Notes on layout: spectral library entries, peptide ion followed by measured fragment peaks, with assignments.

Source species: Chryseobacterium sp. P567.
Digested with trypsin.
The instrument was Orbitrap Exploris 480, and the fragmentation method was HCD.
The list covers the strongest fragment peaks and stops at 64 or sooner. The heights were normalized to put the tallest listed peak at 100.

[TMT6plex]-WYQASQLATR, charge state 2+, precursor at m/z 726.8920
110.0711,8 112.0867,5 [imm. R-NH3]
116.0704,4 136.0757,4 [imm. Y]
143.9633,4 158.0923,10 [y1-NH3]
159.0914,5 [imm. W] 173.1496,5
175.1188,41 [y1] 175.1562,6
176.1597,6 188.1594,9
202.0776,17 209.1393,6
216.0970,4 [internal SQ] 230.1700,95 [intact tag]
259.1400,13 [y2-NH3] 276.1664,4 [y2]
287.1910,4 330.1768,7 [y3-NH3]
347.2042,6 [y3] 354.1897,8
376.2753,8 388.2547,20 [a1]
389.7083,9 416.2494,37 [b1]
424.2185,6 434.2610,6
460.2883,5 [y4] 533.3271,6
551.3171,5 [a2] 562.3558,6
579.3130,18 [b2] 598.3391,8
675.3760,9 [y6] 694.9156,18
704.8795,6 707.3716,25 [b3]
717.8855,10 [parent-H2O 2+] 718.3796,11 [parent-NH3 2+]
746.4147,15 [y7] 760.3953,7 [b4-H2O]
778.4072,20 [b4] 794.4407,4
847.4310,6 [b5-H2O] 857.4457,4 [y8-NH3]
865.4393,14 [b5] 874.4722,22 [y8]
882.4665,4 908.4854,5
909.4835,8 965.5022,5 [a6]
975.4877,8 [b6-H2O] 993.4986,31 [b6]
1019.5144,4 1037.5361,58 [y9]
1106.5806,14 [b7] 1177.6184,9 [b8]
1223.6141,33 1277.6321,6
1278.6359,12 1280.6414,6
1294.6520,44 1295.6521,100
Probability: 99%

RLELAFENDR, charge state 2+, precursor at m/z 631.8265
110.0712,8 112.0867,20 [imm. R-NH3]
115.0864,9 116.0705,8
120.0806,26 [imm. F] 140.0818,6
157.1084,14 [y1-H2O] 158.0927,12 [y1-NH3]
175.1188,100 [y1] 183.1490,7
202.0776,70 211.1442,7
225.1715,18 230.1701,43
253.1660,5 [b2-NH3] 262.1507,13
273.1197,6 [y2-NH3] 301.2443,8
329.2384,9 331.2182,6
340.1863,6 376.2751,25
382.2073,9 [b3-NH3] 387.1632,7 [y3-NH3]
399.2350,18 [b3] 404.1885,14 [y3]
444.3031,6 495.2936,6 [b4-NH3]
512.3185,7 [b4] 515.3019,16
555.3597,5 [a5] 557.3860,6
566.3282,11 [b5-NH3] 577.2589,7
583.3556,28 [b5] 602.3085,5
616.8152,26 622.8323,8
623.3143,97 [parent-NH3 2+] 634.3733,5
680.2987,9 [y5] 686.4253,6
702.4278,12 [a6] 713.3994,8 [b6-NH3]
730.4236,19 [b6] 747.4567,9
751.3335,19 [y6] 831.4709,15 [a7]
842.4393,7 [b7-NH3] 859.4645,25 [b7]
864.4191,22 [y7] 934.5213,9
973.5112,11 [b8] 993.4609,26 [y8]
999.5258,7 1016.5497,10
1071.5098,15 [b9-NH3] 1088.5363,47 [b9]
1089.5137,12 [y9-NH3] 1105.5486,13
1106.5387,44 [y9] 1107.6294,14
1108.6528,18 1203.5911,11
Probability: 99%